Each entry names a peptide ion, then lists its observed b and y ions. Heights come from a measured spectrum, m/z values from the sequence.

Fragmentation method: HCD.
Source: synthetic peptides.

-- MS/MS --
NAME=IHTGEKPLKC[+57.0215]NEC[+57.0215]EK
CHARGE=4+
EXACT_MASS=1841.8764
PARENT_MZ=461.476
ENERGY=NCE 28
"mass","height [%]","ion"
"147.11","5","y(1)"
"251.15","32","b(2)"
"276.16","2","y(2)"
"333.68","1","b(6)^2+"
"352.20","5","b(3)"
"382.21","1","b(7)^2+"
"393.18","44","y(9)^3+"
"409.22","3","b(4)"
"420.15","2","y(6)^2+"
"435.88","2","y(10)^3+"
"436.19","7","y(3)"
"484.20","10","y(7)^2+"
"497.90","6","y(12)^3+"
"531.59","58","y(13)^3+"
"538.26","17","b(5)"
"540.74","10","y(8)^2+"
"565.23","5","y(4)"
"566.26","5","b(14)^3+"
"577.27","76","y(14)^3+"
"582.81","1","b(10)^2+"
"589.27","100","y(9)^2+"
"653.32","5","y(10)^2+"
"666.36","4","b(6)"
"679.27","6","y(5)"
"717.84","2","y(11)^2+"
"746.35","8","y(12)^2+"
"796.87","6","y(13)^2+"
"839.30","11","y(6)"
"967.40","6","y(7)"
"1080.48","1","y(8)"
"1177.53","1","y(9)"

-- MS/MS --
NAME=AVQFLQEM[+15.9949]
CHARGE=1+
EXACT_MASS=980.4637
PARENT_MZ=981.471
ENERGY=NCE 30
"mass","height [%]","ion"
"166.05","24","y(1)"
"171.11","12","b(2)"
"295.10","24","y(2)"
"299.17","100","b(3)"
"423.15","23","y(3)"
"446.24","56","b(4)"
"536.24","13","y(4)"
"559.32","20","b(5)"
"683.31","4","y(5)"
"816.43","5","b(7)"

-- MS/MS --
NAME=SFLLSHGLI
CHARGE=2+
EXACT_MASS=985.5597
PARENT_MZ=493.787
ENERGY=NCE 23
"mass","height [%]","ion"
"132.10","40","y(1)"
"235.11","83","b(2)"
"348.19","36","b(3)"
"376.74","20","y(7)^2+"
"439.27","10","y(4)"
"526.30","33","y(5)"
"639.38","63","y(6)"
"752.47","100","y(7)"
"855.47","38","b(8)"

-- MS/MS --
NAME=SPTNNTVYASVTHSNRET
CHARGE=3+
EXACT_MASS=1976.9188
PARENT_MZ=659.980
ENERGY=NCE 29
"mass","height [%]","ion"
"120.07","5","y(1)"
"185.09","55","b(2)"
"286.14","19","b(3)"
"372.18","43","y(6)^2+"
"400.18","12","b(4)"
"405.21","5","y(3)"
"422.70","40","y(7)^2+"
"472.23","10","y(8)^2+"
"514.23","14","b(5)"
"515.75","24","y(9)^2+"
"519.25","17","y(4)"
"551.27","31","y(10)^2+"
"606.28","76","y(5)"
"615.27","10","b(6)"
"632.80","100","y(11)^2+"
"682.33","60","y(12)^2+"
"714.34","14","b(7)"
"730.34","5","b(14)^2+"
"732.86","57","y(13)^2+"
"743.34","71","y(6)"
"789.88","50","y(14)^2+"
"844.39","88","y(7)"
"846.90","52","y(15)^2+"
"877.41","5","b(8)"
"897.42","60","y(16)^2+"
"943.46","19","y(8)"
"948.44","7","b(9)"
"1030.49","38","y(9)"
"1101.53","33","y(10)"
"1264.59","40","y(11)"
"1363.66","10","y(12)"

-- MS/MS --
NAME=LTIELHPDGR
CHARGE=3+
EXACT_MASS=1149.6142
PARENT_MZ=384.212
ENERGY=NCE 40
"mass","height [%]","ion"
"175.12","9","y(1)"
"215.14","34","b(2)"
"222.61","3","y(4)^2+"
"232.14","100","y(2)"
"291.14","11","y(5)^2+"
"347.17","9","y(3)"
"444.22","62","y(4)"
"581.28","15","y(5)"
"694.36","10","y(6)"
"823.41","11","y(7)"

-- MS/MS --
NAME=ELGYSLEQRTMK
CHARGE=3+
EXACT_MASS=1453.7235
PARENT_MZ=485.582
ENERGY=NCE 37
"mass","height [%]","ion"
"147.11","37","y(1)"
"243.13","11","b(2)"
"278.15","9","y(2)"
"300.16","2","b(3)"
"332.18","7","y(5)^2+"
"379.20","7","y(3)"
"396.71","15","y(6)^2+"
"453.25","27","y(7)^2+"
"496.76","71","y(8)^2+"
"535.30","14","y(4)"
"578.29","11","y(9)^2+"
"606.81","25","y(10)^2+"
"663.36","65","y(5)"
"792.40","100","y(6)"
"905.49","30","y(7)"
"992.52","51","y(8)"
"1155.58","1","y(9)"
"1212.60","2","y(10)"

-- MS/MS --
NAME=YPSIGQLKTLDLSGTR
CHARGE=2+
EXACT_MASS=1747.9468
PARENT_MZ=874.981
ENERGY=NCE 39
"mass","height [%]","ion"
"175.12","38","y(1)"
"261.12","33","b(2)"
"333.19","8","y(3)"
"348.16","31","b(3)"
"420.22","9","y(4)"
"533.30","100","y(5)"
"648.33","10","y(6)"
"761.42","26","y(7)"
"793.45","9","y(15)^2+"
"862.46","57","y(8)"
"990.56","57","y(9)"
"1103.64","38","y(10)"
"1231.70","11","y(11)"
"1288.72","61","y(12)"
"1401.81","13","y(13)"
"1488.84","27","y(14)"

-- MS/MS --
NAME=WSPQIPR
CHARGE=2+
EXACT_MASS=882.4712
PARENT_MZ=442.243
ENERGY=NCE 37
"mass","height [%]","ion"
"175.12","18","y(1)"
"272.17","46","y(2)"
"274.12","5","b(2)"
"305.69","28","y(5)^2+"
"385.26","31","y(3)"
"513.31","48","y(4)"
"610.37","100","y(5)"
"697.40","27","y(6)"

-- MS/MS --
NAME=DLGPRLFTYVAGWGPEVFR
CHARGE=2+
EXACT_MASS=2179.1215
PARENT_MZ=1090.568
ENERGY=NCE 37
"mass","height [%]","ion"
"175.12","33","y(1)"
"229.12","4","b(2)"
"286.14","3","b(3)"
"322.19","8","y(2)"
"383.19","5","b(4)"
"421.26","21","y(3)"
"532.28","2","b(9)^2+"
"539.29","6","b(5)"
"581.82","2","b(10)^2+"
"617.33","2","b(11)^2+"
"647.35","7","y(5)"
"704.37","16","y(6)"
"767.40","2","b(14)^2+"
"799.45","2","b(7)"
"890.45","6","y(7)"
"899.48","2","y(15)^2+"
"900.49","4","b(8)"
"947.47","17","y(8)"
"948.00","4","y(16)^2+"
"976.51","7","y(17)^2+"
"1018.51","26","y(9)"
"1033.05","100","y(18)^2+"
"1063.56","6","b(9)"
"1117.58","18","y(10)"
"1162.63","5","b(10)"
"1233.66","7","b(11)"
"1280.64","19","y(11)"
"1290.68","15","b(12)"
"1381.69","23","y(12)"
"1476.76","6","b(13)"
"1528.76","25","y(13)"
"1533.78","10","b(14)"
"1641.84","15","y(14)"
"1759.88","5","b(16)"

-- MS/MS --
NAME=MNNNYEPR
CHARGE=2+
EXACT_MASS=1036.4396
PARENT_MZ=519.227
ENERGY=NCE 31
"mass","height [%]","ion"
"175.12","30","y(1)"
"246.09","21","b(2)"
"272.17","56","y(2)"
"360.13","4","b(3)"
"396.69","2","y(6)^2+"
"401.21","14","y(3)"
"564.28","17","y(4)"
"637.24","3","b(5)"
"678.32","34","y(5)"
"792.36","100","y(6)"

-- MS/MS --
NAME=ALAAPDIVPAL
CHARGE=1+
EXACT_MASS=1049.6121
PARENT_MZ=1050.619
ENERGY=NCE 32
"mass","height [%]","ion"
"185.13","28","b(2)"
"203.14","4","y(2)"
"256.17","100","b(3)"
"300.19","90","y(3)"
"327.20","66","b(4)"
"399.26","23","y(4)"
"424.26","8","b(5)"
"539.28","41","b(6)"
"652.37","59","b(7)"
"724.42","8","y(7)"
"751.43","24","b(8)"
"848.49","2","b(9)"

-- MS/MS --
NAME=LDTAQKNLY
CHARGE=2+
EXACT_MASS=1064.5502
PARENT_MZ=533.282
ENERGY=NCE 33
"mass","height [%]","ion"
"182.08","100","y(1)"
"229.12","88","b(2)"
"295.17","15","y(2)"
"330.17","27","b(3)"
"386.20","5","b(7)^2+"
"401.20","7","b(4)"
"529.26","18","b(5)"
"537.30","46","y(4)"
"657.36","20","b(6)"
"665.36","28","y(5)"
"736.40","31","y(6)"
"771.40","88","b(7)"
"837.45","31","y(7)"
"884.48","21","b(8)"
"952.47","21","y(8)"

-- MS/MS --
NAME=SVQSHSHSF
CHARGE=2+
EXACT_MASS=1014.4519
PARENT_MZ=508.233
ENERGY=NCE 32
"mass","height [%]","ion"
"166.09","29","y(1)"
"187.11","84","b(2)"
"253.12","60","y(2)"
"315.17","27","b(3)"
"382.18","26","b(7)^2+"
"390.18","48","y(3)"
"415.18","33","y(7)^2+"
"425.69","39","b(8)^2+"
"464.72","16","y(8)^2+"
"477.21","40","y(4)"
"614.27","46","y(5)"
"626.29","19","b(6)"
"701.30","100","y(6)"
"763.35","16","b(7)"
"829.36","88","y(7)"

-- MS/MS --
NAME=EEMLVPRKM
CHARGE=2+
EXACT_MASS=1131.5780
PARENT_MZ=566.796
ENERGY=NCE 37
"mass","height [%]","ion"
"150.06","2","y(1)"
"259.09","39","b(2)"
"266.16","1","y(4)^2+"
"278.15","4","y(2)"
"315.69","1","y(5)^2+"
"390.13","14","b(3)"
"434.25","3","y(3)"
"437.75","2","y(7)^2+"
"502.27","2","y(8)^2+"
"503.22","2","b(4)"
"531.31","100","y(4)"
"630.38","53","y(5)"
"743.46","45","y(6)"
"874.50","31","y(7)"
"1003.54","3","y(8)"